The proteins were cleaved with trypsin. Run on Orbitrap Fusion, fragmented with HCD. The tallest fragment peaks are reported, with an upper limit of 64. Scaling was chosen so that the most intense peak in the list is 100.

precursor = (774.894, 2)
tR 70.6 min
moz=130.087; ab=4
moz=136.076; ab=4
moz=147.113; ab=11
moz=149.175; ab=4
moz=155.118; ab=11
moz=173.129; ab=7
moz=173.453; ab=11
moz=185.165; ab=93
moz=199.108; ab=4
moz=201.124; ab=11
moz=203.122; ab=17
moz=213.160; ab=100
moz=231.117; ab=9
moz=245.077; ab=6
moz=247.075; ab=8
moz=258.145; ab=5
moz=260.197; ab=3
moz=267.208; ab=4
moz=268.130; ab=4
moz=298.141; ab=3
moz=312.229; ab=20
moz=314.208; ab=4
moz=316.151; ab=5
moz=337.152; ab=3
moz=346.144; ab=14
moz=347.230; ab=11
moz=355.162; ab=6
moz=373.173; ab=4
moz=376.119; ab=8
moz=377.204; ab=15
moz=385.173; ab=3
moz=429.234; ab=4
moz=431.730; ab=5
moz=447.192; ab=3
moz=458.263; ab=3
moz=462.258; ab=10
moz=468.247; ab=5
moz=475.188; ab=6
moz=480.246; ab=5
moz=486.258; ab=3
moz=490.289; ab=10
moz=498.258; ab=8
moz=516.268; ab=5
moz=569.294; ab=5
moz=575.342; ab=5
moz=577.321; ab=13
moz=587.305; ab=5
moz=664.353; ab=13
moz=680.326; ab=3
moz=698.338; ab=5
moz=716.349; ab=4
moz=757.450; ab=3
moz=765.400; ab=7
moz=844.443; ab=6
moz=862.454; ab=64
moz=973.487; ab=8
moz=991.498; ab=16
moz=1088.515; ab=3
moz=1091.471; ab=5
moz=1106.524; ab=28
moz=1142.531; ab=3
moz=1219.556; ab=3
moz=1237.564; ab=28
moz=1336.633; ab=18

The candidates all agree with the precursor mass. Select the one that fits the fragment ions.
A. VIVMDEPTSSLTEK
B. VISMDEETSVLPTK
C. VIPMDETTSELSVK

(A)

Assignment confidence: 0.99
Marked peaks:
y(1)-NH3	130.087
y(1)	147.113
int(SL-CO)	173.129
a(2)	185.165
int(PT)	199.108
int(SL)	201.124
int(VM-CO)	203.122
b(2)	213.160
int(VM)	231.117
int(DE)	245.077
int(MD)	247.075
y(2)-H2O	258.145
b(3)	312.229
int(VMD)	346.144
int(PTSS)	373.173
int(MDE)	376.119
y(3)	377.204
y(8)++	431.730
int(VMDE)	475.188
int(PTSSL)	486.258
y(4)	490.289
y(5)	577.321
int(PTSSLT)	587.305
y(6)	664.353
y(7)	765.400
y(8)-H2O	844.443
y(8)	862.454
y(9)-H2O	973.487
y(9)	991.498
y(10)-H2O	1088.515
y(10)	1106.524
y(11)-H2O	1219.556
y(11)	1237.564
y(12)	1336.633